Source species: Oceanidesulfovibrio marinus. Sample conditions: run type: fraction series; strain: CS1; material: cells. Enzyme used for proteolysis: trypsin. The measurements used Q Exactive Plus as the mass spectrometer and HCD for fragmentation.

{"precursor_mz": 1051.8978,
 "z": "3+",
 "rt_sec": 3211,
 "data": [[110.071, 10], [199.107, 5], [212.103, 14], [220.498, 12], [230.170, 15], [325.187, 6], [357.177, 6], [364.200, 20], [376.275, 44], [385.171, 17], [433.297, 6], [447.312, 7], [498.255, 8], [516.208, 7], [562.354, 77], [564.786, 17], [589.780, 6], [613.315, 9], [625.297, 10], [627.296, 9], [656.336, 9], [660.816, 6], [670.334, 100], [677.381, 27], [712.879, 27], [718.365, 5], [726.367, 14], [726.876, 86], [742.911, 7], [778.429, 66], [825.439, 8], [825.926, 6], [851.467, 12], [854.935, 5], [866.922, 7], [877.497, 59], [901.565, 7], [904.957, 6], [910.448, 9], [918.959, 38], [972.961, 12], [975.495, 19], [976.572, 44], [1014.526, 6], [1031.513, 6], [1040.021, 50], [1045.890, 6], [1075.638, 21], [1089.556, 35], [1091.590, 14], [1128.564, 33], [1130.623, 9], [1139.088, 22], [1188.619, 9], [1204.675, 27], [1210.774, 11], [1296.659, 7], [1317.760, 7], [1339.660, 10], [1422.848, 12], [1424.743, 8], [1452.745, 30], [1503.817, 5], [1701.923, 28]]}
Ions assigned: y1 (376.275), y2 (562.354), y3 (677.381), y4 (778.429), y5 (877.497), y6 (976.572), y7 (1075.638), y8 (1204.675), y9 (1317.760), y11 (1503.817), y13 (1701.923), y13++ (851.467), b4++ (364.200), b7 (1014.526), b8 (1128.564), b8++ (564.786), b9++ (613.315), b10 (1339.660), b10++ (670.334), b11 (1452.745), b11++ (726.876), b13++ (825.926), b15++ (918.959), b16++ (975.495), b17++ (1040.021), b18++ (1089.556), b19++ (1139.088), b20++ (1188.619), b22++ (1296.659), b11-NH3++ (718.365), b15-NH3++ (910.448), b17-NH3++ (1031.513), a11 (1424.743), p-H2O+++ (1045.890), int PT (199.107), int NP (212.103), int PNL (325.187), int PTGE (385.171), int PTGEI (498.255), int PTGEIE (627.296), whole tag (230.170)
Best match: [+229.1629]-ERPDGMVNPNLPTGEIEVVVTDWK[+229.1629]
Chance of being right: 98%
Mass error: +4.2 ppm | Bond coverage: 16 of 23 | From protein: Aspartate--tRNA(Asp/Asn) ligase (aspS, A0A6P1ZJT6) | Residues: 105-128 | Measured neutral mass: 3152.672 Da | Stretches of unproven order: E1-D4, G5-V7, P12-T13, G14-E15